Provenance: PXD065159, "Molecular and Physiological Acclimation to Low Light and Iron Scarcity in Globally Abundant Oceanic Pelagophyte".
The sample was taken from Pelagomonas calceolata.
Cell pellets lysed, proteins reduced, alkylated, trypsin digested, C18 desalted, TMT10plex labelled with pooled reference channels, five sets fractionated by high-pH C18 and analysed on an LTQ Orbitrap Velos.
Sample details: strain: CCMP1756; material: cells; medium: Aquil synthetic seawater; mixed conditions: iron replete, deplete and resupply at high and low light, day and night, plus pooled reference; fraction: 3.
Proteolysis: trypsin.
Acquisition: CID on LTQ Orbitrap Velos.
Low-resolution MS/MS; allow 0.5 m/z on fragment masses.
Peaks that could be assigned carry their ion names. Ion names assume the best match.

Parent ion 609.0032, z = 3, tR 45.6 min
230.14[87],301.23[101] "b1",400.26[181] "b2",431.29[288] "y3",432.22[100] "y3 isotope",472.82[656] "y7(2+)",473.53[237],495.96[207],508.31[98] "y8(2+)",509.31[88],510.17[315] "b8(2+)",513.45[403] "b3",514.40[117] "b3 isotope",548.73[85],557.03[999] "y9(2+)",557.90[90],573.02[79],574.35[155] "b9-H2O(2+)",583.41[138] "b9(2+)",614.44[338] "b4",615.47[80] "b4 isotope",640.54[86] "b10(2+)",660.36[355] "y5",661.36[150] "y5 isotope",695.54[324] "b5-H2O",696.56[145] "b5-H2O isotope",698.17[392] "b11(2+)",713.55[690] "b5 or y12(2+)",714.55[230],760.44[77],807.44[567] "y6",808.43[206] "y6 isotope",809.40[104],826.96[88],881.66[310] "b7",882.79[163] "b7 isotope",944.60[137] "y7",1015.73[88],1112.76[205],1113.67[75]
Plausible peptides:
* (+229.16)-AVITVPAHFNDQQR (99%)
Mods: a TMT 6/10/11-plex tag on the N-terminus
Chemical formula: C78[13C]4H130N23[15N]O23
Calculated monoisotopic mass: 1823.9845 Da
Precursor error: +1.8 ppm
Intensity explained: 81%
Bond coverage: 11 of 13
Protein: Heat shock protein 70 (PECAL_3P22320, A0A8J2WY61)
Protein positions: 152-165
Residues the ladder does not order: Q12-R14